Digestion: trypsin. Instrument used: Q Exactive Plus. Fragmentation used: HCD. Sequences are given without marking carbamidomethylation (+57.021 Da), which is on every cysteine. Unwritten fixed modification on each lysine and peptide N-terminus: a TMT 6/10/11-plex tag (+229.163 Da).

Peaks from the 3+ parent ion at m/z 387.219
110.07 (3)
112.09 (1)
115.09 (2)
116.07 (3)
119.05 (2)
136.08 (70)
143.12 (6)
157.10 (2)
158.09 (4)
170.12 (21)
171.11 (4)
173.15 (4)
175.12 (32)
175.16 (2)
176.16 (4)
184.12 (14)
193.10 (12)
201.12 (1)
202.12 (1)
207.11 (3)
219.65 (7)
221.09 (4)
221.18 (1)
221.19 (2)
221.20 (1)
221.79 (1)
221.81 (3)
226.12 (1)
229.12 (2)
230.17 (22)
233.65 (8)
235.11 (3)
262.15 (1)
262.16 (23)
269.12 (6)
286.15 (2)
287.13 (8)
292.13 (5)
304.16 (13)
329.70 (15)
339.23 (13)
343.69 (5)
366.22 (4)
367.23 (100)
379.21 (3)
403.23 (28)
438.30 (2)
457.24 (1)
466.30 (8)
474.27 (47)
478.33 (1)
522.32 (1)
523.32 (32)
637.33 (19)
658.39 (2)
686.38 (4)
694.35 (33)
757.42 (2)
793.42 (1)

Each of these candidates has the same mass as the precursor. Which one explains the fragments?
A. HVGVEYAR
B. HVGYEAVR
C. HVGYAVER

C, namely HVGYAVER.

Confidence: firm
Annotation: Imm-H 110.07 | Imm-R-NH3 112.09 | Imm-Y 136.08 | int. AV-CO 143.12 | int. VG 157.10 | y1-NH3 158.09 | int. AV 171.11 | y1 175.12 | b1 2+ 184.12 | int. GY-CO 193.10 | int. VE-CO 201.12 | y3 2+ 202.12 | int. YA-CO 207.11 | int. GY 221.09 | int. VE 229.12 | whole tag 230.17 | b2 2+ 233.65 | int. YA 235.11 | b3 2+ 262.16 | y2-H2O 286.15 | y2-NH3 287.13 | int. GYA 292.13 | y2 304.16 | a1 339.23 | b4 2+ 343.69 | b1 367.23 | b5 2+ 379.21 | y3 403.23 | a2 438.30 | y4-NH3 457.24 | b2 466.30 | y4 474.27 | b3 523.32 | y5 637.33 | a4 658.39 | b4 686.38 | y6 694.35 | b5 757.42 | y7 793.42